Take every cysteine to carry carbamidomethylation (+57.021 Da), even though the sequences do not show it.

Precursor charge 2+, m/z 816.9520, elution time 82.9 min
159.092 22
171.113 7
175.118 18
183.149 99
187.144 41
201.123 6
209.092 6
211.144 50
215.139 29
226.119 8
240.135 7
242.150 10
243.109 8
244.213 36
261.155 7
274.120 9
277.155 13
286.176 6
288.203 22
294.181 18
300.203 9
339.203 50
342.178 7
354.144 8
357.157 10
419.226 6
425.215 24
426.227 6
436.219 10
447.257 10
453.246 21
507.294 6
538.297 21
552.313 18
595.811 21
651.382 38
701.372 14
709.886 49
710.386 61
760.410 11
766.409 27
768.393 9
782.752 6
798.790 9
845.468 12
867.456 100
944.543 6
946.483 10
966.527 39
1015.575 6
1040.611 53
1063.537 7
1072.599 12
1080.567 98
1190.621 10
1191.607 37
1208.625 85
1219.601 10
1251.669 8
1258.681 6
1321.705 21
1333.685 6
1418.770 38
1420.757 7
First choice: LTPIQNVTDILSYR
Estimated confidence: almost certain, 99%
PTMs: none
Calculated mass: 1631.8883 Da
Error: +0.7 ppm
Matched intensity: 75%
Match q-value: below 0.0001
Taxon: Entamoeba histolytica
Measured neutral mass: 1631.889 Da
Order not fixed by the main ion series: S12-Y13
Peak identities:
159.092 22 unassigned
171.113 7 unassigned
175.118 18 y1
183.149 99 int PI-CO
187.144 41 a2
201.123 6 int VT
209.092 6 unassigned
211.144 50 int PI
215.139 29 b2
226.119 8 unassigned
240.135 7 unassigned
242.150 10 int IQ
243.109 8 int QN
244.213 36 unassigned
261.155 7 unassigned
274.120 9 unassigned
277.155 13 unassigned
286.176 6 unassigned
288.203 22 unassigned
294.181 18 b3-H2O
300.203 9 unassigned
339.203 50 int PIQ
342.178 7 int QNV
354.144 8 unassigned
357.157 10 unassigned
419.226 6 unassigned
425.215 24 y3
426.227 6 unassigned
436.219 10 unassigned
447.257 10 unassigned
453.246 21 int PIQN
507.294 6 unassigned
538.297 21 y4
552.313 18 int PIQNV
595.811 21 y10-H2O^2+
651.382 38 y5
701.372 14 y12-NH3^2+
709.886 49 y12^2+
710.386 61 y12^2+ isotope
760.410 11 y13^2+
766.409 27 y6
768.393 9 unassigned
782.752 6 unassigned
798.790 9 unassigned
845.468 12 unassigned
867.456 100 y7
944.543 6 unassigned
946.483 10 unassigned
966.527 39 y8
1015.575 6 unassigned
1040.611 53 unassigned
1063.537 7 y9-NH3
1072.599 12 unassigned
1080.567 98 y9
1190.621 10 y10-H2O
1191.607 37 y10-NH3
1208.625 85 y10
1219.601 10 unassigned
1251.669 8 unassigned
1258.681 6 unassigned
1321.705 21 y11
1333.685 6 unassigned
1418.770 38 y12
1420.757 7 unassigned

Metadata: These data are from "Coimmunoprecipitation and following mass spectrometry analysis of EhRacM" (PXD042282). The sample under study is from Entamoeba histolytica HM-1:IMSS. Peptides were produced with trypsin as the protease. Source instrument: Orbitrap Fusion Lumos.